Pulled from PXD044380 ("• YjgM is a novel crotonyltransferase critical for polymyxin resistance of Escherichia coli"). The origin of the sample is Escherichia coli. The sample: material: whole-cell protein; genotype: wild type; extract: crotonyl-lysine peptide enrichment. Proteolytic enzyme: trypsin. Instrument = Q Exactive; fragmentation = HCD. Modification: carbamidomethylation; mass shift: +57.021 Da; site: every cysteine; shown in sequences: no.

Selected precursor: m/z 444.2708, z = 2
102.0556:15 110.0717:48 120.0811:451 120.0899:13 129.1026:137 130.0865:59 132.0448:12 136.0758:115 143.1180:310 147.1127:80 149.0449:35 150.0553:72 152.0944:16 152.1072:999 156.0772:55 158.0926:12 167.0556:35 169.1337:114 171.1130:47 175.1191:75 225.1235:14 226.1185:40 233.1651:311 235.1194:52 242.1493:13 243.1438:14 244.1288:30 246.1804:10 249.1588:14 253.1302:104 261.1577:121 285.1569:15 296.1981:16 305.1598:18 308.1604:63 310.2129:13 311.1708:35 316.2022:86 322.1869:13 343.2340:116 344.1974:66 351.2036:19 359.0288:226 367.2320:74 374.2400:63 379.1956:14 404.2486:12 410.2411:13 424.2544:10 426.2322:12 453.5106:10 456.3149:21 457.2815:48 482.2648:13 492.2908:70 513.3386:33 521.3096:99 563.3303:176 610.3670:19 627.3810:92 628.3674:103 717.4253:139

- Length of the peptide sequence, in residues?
  Residue count: 7.

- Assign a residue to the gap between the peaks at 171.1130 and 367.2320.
  The residue matching the gap of 196.1190 is lysine (K) with crotonylation, residue mass 196.1212.

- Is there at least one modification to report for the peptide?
  The answer is yes: crotonylation on K3.

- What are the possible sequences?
  1. AVK[+68.0262]FLNK	firm

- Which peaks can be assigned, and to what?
  147.1127 -> y1, 261.1577 -> y2, 374.2400 -> y3, 521.3096 -> y4, 717.4253 -> y5, 171.1130 -> b2, 367.2320 -> b3, 627.3810 -> b5, 129.1026 -> y1-H2O, 130.0865 -> y1-NH3, 243.1438 -> y2-H2O, 244.1288 -> y2-NH3, 610.3670 -> b5-NH3, 143.1180 -> a2, 457.2815 -> internal K[+68.0262]FL, 120.0811 -> F immonium